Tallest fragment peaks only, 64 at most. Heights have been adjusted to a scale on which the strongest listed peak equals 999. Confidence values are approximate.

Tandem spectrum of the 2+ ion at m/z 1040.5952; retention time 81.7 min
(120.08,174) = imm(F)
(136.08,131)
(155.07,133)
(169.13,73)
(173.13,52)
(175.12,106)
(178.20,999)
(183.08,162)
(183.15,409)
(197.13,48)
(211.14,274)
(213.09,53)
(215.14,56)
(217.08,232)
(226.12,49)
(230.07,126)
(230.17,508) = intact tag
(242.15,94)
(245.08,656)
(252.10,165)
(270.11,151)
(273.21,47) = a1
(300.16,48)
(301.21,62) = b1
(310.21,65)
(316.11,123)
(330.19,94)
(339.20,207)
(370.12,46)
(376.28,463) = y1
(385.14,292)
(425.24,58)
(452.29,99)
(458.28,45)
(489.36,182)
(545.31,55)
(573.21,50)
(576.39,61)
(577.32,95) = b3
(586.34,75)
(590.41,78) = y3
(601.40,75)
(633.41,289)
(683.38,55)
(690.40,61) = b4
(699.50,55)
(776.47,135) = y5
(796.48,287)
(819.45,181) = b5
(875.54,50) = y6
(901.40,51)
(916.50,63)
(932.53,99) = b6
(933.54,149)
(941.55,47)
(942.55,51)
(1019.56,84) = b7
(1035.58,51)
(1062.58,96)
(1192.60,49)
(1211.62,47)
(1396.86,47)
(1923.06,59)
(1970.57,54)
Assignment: [TMT6plex]-AFELELSWVGELTK[TMT6plex], fairly high
PTMs: a TMT 6/10/11-plex tag on the N-terminus and a TMT 6/10/11-plex tag on K14
Formula: C92[13C]8H156N18[15N]2O27
Monoisotopic mass: 2079.1658 Da
Precursor mass error: +4.8 ppm
Backbone bonds with an ion: 10 of 13
Protein: Proteasome subunit alpha type-3 (Psma3, O70435)

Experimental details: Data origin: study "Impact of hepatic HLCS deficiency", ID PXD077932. Sample from Mus musculus. Sample conditions: run type: fraction series; material: liver; genotype: Hlcs floxed; time: 24 h fasted; tmt mix: eGFP-injected control and iCre-injected Hlcs liver knockout; fraction: 10. Digest: trypsin. MS2 spectra: HCD, acquired on Orbitrap Fusion Lumos.